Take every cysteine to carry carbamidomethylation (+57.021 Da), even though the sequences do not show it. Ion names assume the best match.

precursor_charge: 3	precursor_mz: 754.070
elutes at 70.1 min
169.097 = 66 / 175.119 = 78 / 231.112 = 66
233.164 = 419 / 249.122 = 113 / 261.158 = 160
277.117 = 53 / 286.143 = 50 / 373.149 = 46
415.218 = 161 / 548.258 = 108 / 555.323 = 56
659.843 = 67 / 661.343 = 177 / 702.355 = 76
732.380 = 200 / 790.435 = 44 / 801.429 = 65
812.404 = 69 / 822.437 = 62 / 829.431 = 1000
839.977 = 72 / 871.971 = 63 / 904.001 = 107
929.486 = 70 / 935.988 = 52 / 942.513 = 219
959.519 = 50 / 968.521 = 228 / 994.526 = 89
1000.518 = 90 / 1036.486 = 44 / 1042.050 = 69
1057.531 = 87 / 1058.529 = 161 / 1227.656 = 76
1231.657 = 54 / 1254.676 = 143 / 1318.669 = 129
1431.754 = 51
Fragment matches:
| m/z | ion |
|---|---|
| 169.097 | int PA |
| 175.119 | y(1) |
| 233.164 | a(2) |
| 249.122 | int FE-28 |
| 261.158 | b(2) |
| 277.117 | int FE |
| 415.218 | y(7)^2 |
| 548.258 | y(4) |
| 659.843 | b(11)^2 |
| 661.343 | y(5) |
| 732.380 | y(6) |
| 790.435 | y(14)-64^2 |
| 812.404 | y(7)-17 |
| 822.437 | y(14)^2 |
| 829.431 | y(7) |
| 871.971 | y(15)^2 |
| 904.001 | y(16)-64^2 |
| 935.988 | y(16)^2 |
| 942.513 | y(8) |
| 968.521 | y(17)-64^2 |
| 1000.518 | y(17)^2 |
| 1057.531 | y(9) |
| 1227.656 | y(11) |
| 1254.676 | b(11)-64 |
| 1318.669 | b(11) |
| 1431.754 | b(12) |
Proposed sequence: LFEQVM[Oxidation]RIGLDLPALNMQR
Estimated confidence: confident, 99%
Mods: oxidation on M6; Formula: C99H166N28O28S2; Matched intensity: 81%; Cleavages seen: 12 of 18; Taxon: Homo sapiens; Observed mass: 2259.188 Da; Residues the ladder does not order: L1-F2, M6-I8, G9-L10, N16-Q18

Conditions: The analysed material came from Homo sapiens. Sample details: material: urine; method: MStern blot, Q Exactive, 75 min gradient, DDA. Protein cleavage by trypsin. Fragmentation by HCD.